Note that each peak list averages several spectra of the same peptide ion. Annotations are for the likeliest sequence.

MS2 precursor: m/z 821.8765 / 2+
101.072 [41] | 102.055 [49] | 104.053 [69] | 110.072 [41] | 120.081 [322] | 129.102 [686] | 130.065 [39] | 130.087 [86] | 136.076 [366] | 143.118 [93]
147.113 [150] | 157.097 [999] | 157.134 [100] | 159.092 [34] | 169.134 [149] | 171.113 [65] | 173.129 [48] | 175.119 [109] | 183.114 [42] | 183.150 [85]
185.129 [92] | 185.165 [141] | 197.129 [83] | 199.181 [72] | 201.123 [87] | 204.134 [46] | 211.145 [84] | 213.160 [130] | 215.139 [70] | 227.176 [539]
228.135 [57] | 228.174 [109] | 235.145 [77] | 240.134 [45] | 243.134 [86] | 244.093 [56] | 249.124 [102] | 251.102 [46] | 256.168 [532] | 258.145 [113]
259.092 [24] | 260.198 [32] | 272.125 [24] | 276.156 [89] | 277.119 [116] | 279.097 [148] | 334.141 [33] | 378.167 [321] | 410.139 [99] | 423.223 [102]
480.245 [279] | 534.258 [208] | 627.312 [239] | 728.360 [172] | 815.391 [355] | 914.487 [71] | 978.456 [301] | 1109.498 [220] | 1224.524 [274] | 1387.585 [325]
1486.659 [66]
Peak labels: 147.113 = y1 +K; 276.156 = y2 +E; 423.223 = y3 +F; 480.245 = y4 +G; 627.312 = y5 +F; 728.360 = y6 +T; 815.391 = y7 +S; 978.456 = y8 +Y; 1109.498 = y9 +M; 1224.524 = y10 +D; 1387.585 = y11 +Y; 1486.659 = y12 +V; 157.097 = b1 +(carb)-L; 256.168 = b2 +V; 534.258 = b4 +YD; 130.087 = y1-NH3; 258.145 = y2-H2O; 129.102 = a1; 228.174 = a2; 249.124 = int. TF; 251.102 = int. YS; 277.119 = int. FE; 279.097 = int. YD; 334.141 = int. GFE; 378.167 = int. VYD; 410.139 = int. YDM; 102.055 = Imm-E; 104.053 = Imm-M; 120.081 = Imm-F; 136.076 = Imm-Y
Proposed sequence: (carb)-LVYDMYSTFGFEK (99%)

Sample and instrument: Sample from Escherichia coli. The technique used to fragment the peptides was HCD.